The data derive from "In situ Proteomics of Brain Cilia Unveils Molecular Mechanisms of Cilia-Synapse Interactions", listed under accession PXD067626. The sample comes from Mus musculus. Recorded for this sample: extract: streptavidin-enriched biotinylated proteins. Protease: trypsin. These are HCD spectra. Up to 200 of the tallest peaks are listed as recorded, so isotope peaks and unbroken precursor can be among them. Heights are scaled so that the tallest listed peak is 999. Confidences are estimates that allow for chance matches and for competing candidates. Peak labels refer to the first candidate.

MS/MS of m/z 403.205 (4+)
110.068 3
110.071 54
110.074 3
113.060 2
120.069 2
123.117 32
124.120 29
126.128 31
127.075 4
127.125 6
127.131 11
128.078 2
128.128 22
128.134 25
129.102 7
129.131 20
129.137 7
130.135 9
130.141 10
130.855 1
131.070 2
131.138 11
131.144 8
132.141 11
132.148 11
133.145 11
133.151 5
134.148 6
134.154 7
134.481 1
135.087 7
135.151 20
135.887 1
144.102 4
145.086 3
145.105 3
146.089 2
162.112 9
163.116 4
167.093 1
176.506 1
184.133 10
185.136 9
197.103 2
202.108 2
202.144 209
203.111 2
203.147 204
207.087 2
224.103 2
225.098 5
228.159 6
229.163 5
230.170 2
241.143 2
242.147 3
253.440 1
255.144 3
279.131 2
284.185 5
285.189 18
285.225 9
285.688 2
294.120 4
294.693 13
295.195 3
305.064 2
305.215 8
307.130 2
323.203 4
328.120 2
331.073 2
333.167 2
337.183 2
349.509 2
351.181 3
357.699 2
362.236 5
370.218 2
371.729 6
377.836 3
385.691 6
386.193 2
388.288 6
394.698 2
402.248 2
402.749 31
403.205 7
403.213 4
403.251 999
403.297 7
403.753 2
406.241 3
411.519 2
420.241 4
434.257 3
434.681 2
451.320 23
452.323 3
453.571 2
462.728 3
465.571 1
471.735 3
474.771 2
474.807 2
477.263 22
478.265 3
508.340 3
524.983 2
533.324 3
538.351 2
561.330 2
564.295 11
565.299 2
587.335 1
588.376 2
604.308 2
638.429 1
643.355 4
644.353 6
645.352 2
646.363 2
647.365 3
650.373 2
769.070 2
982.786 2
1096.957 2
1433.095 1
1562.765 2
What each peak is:
451.320: y1
588.376: y2
294.693: y2^2+
323.203: y3^2+
371.729: y4^2+
349.509: y6^3+
362.236: b1
477.263: b2
564.295: b3
351.181: b4^2+
434.681: b5^2+
406.241: y5-H3PO4^2+
474.771: y6-H3PO4^2+
385.691: b5-H3PO4^2+
462.728: b7-H3PO4^2+
403.205: p^4+
110.071: imm(H)
305.215: cleaved tag
126.128: reporter ion
127.125: reporter ion
127.131: reporter ion
128.128: reporter ion
128.134: reporter ion
129.131: reporter ion
129.137: reporter ion
130.135: reporter ion
130.141: reporter ion
131.138: reporter ion
131.144: reporter ion
132.141: reporter ion
132.148: reporter ion
133.145: reporter ion
133.151: reporter ion
134.148: reporter ion
134.154: reporter ion
135.151: reporter ion
295.195: y2^2+ iso1
386.193: b5-H3PO4^2+ iso1
452.323: y1 iso1
478.265: b2 iso1
565.299: b3 iso1
Assignment: (+304.21)-GDSHS(+79.97)PGHK(+304.21)
How sure: 0.99
Mods: a TMTpro tag on the N-terminus, phosphorylation on S5 and a TMTpro tag on K9; Formula: C53[13C]14H107N16[15N]4O23P; Calculated monoisotopic mass: 1608.7907 Da; Matched intensity: 19%; Bonds covered: 8 of 8; Source protein: Serine/arginine repetitive matrix protein 2 (Srrm2, Q8BTI8); Observed mass: 1608.791 Da